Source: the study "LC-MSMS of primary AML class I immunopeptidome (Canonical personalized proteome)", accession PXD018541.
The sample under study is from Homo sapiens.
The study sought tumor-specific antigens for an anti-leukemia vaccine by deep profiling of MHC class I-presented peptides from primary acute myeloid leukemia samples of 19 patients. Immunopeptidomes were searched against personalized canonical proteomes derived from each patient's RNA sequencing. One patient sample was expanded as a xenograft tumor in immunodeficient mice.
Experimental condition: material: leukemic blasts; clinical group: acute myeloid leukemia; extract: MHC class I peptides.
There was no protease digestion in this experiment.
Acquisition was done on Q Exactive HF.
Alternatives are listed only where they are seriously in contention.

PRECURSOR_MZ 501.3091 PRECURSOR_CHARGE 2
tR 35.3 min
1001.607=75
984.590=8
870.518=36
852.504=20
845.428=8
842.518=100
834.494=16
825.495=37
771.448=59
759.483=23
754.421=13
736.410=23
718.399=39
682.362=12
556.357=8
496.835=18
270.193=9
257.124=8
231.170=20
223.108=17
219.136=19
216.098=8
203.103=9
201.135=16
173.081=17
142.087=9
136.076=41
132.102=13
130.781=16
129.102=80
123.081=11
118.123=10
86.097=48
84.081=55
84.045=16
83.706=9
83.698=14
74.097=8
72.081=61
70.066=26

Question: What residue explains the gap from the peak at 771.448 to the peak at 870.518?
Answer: Measured gap 99.070 versus residue mass 99.068: a match to valine (V).

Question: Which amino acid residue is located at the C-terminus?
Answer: Leucine or isoleucine, i.e. L/I.

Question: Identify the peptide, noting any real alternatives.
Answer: RLKASSQVL
Confidence: 0.99

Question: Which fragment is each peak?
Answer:
ion	m/z
immonium V	72.081
immonium Q-NH3	84.045
immonium K-NH3	84.081
immonium L/I	86.097
y1	132.102
y2	231.170
b2	270.193
b5	556.357
b7-NH3	754.421
b7	771.448
a8	842.518
b8-H2O	852.504
b8	870.518
p	1001.607